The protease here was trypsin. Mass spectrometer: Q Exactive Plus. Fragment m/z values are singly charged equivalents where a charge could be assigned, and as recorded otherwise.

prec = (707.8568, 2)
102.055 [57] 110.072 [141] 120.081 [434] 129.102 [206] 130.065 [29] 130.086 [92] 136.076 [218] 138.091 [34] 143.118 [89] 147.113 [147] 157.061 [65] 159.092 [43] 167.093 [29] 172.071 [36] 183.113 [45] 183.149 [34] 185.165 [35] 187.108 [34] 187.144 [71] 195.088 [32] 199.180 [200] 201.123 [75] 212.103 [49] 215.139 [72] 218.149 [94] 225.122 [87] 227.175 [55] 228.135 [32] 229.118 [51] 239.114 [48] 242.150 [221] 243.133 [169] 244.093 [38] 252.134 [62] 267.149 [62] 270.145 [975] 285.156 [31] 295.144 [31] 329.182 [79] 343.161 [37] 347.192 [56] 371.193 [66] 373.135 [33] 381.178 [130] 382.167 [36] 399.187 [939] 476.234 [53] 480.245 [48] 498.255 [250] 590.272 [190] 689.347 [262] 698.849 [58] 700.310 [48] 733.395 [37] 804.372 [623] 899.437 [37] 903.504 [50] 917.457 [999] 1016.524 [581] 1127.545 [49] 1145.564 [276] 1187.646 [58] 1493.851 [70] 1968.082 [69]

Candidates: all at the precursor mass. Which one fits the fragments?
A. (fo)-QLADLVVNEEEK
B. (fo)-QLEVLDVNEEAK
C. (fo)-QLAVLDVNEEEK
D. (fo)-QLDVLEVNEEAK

Select B ((fo)-QLEVLDVNEEAK). Matched b and y ions by option: 4 for A, 14 for B, 4 for C and 9 for D.

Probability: 90%
Identified fragments: 147.113 = y1 +K; 218.149 = y2 +A; 347.192 = y3 +E; 476.234 = y4 +E; 590.272 = y5 +N; 689.347 = y6 +V; 804.372 = y7 +D; 917.457 = y8 +L; 1016.524 = y9 +V; 1145.564 = y10 +E; 157.061 = b1 +(fo)-Q; 270.145 = b2 +L; 399.187 = b3 +E; 498.255 = b4 +V; 129.102 = y1-18; 130.086 = y1-17; 201.123 = y2-17; 329.182 = y3-18; 899.437 = y8-18; 252.134 = b2-18; 381.178 = b3-18; 480.245 = b4-18; 242.150 = a2; 371.193 = a3; 698.849 = precursor-18(2+); 215.139 = internal LE-28; 225.122 = internal LE-18; 229.118 = internal EV; 243.133 = internal LE; 244.093 = internal NE; 343.161 = internal VNE; 373.135 = internal NEE; 102.055 = Imm-E